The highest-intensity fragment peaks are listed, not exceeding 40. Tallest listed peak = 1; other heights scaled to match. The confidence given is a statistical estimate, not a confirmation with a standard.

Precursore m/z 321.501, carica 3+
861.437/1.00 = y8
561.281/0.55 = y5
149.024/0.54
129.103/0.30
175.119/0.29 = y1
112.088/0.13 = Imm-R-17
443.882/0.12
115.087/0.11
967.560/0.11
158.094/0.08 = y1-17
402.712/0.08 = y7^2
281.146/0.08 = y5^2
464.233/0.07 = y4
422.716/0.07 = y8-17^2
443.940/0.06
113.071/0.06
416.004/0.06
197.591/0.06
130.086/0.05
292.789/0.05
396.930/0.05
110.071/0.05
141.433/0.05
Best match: TGSRPGMTR - confident, 99%
PTMs: none
Calculated mass: 961.4763 Da
Explained intensity: 59%
Cleavages seen: 5 of 8
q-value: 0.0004
Measured neutral mass: 961.481 Da

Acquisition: The sample: material: cell pellet. Protein cleavage by trypsin. Instrument | Q Exactive.